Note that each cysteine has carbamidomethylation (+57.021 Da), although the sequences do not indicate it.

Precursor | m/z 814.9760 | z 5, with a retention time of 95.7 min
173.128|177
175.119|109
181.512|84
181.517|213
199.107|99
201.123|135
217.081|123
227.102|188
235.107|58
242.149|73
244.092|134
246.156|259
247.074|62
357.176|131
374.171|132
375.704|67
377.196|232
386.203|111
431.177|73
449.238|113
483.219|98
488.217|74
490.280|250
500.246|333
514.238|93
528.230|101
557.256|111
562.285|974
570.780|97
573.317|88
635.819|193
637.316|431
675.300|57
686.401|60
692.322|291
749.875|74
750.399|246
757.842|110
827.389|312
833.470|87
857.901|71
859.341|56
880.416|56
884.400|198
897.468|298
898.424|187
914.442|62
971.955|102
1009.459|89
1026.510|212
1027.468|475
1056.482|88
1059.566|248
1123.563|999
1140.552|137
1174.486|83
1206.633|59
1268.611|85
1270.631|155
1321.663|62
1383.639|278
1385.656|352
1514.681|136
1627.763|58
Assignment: SLGQNPTEAELQDMISEVDADGNGTIDFPEFLM[+15.9949]LMAR 99%
Chemical formula: C173H272N44O63S3; Calculated monoisotopic mass: 4069.8595 Da; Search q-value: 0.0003; From protein: Calmodulin (P04352); Neutral mass: 4069.844 Da
Peaks accounted for: {"173.128": "a2+", "175.119": "y1+", "199.107": "internal PT", "201.123": "b2+", "217.081": "internal SE", "227.102": "internal PE", "242.149": "internal LQ", "244.092": "internal QD", "246.156": "y2+", "247.074": "internal DM", "357.176": "internal LQD", "374.171": "internal FPE", "375.704": "y6++", "377.196": "y3+", "386.203": "b4+", "431.177": "internal TEAE", "449.238": "y7++", "483.219": "b5-NH3+", "488.217": "internal LQDM", "490.280": "y4+", "500.246": "b5+", "528.230": "internal PTEAE", "562.285": "y9++", "573.317": "y5-CH4SO+", "635.819": "y10++", "637.316": "y5+", "686.401": "y6-CH4SO+", "749.875": "y12++", "750.399": "y6+", "827.389": "b8+", "833.470": "y7-CH4SO+", "880.416": "b9-H2O+", "897.468": "y7+", "898.424": "b9+", "914.442": "y16++", "971.955": "y17++", "1009.459": "b10-H2O+", "1026.510": "y8+", "1027.468": "b10+", "1056.482": "y19-NH3++", "1059.566": "y9-CH4SO+", "1123.563": "y9+", "1140.552": "b11+", "1206.633": "y10-CH4SO+", "1268.611": "b12+", "1270.631": "y10+", "1321.663": "y11-CH4SO+", "1383.639": "b13+", "1385.656": "y11+", "1514.681": "b14+", "1627.763": "b15+"}

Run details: Sample source (organism): Chlamydomonas reinhardtii. Recorded for this sample: strain: CC-4422 (dhc1b-3, mt+); genotype: dhc1b-3 temperature-sensitive dynein-2 heavy chain mutant; material: cilia; treatment: 34 °C for 10 hours, in situ DSSO cross-linking; medium: Tris-acetate-phosphate (TAP); extract: DSSO cross-linked peptides, size exclusion chromatography fraction; fraction: SEC B2. Protease for the digest: trypsin. Instrument of acquisition: Orbitrap Eclipse.